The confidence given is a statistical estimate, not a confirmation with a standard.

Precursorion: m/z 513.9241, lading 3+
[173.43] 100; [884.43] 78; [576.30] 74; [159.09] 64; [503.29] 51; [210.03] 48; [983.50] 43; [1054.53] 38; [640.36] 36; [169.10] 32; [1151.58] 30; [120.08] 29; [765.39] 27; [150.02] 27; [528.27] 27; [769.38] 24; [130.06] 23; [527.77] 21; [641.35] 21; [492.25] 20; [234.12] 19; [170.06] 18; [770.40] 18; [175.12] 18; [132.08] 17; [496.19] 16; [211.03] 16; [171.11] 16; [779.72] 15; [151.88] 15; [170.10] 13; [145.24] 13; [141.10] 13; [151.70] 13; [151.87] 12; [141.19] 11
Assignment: WTTPAVDEHSQLR (prob. 99%)
Modifications: none | Elemental formula: C67H102N20O22 | Calculated mass: 1538.7478 Da | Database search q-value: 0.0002 | Protein: Cytoplasmic dynein 2 intermediate chain 1 (Dync2i1, Q8C761) | Organism: Mus musculus | Order not fixed by the main ion series: W1-T3, D7-E8, S10-L12
Ions assigned: 141.10: int(PA-CO) | 159.09: imm W | 169.10: int(PA) | 171.11: int(AV) | 175.12: y1 | 492.25: y8^2 | 503.29: y4 | 527.77: y9^2 | 528.27: y9^2 M+1 | 576.30: y10^2 | 640.36: y5 | 884.43: y7 | 983.50: y8 | 1054.53: y9 | 1151.58: y10

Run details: The sample was prepared from Mus musculus. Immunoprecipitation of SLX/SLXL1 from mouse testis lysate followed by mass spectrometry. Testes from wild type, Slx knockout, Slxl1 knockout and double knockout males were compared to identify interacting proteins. Experimental condition: material: testis lysate; treatment: SLX/SLXL1 antibody immunoprecipitation. Enzyme used for proteolysis: trypsin. Precursors were fragmented using HCD.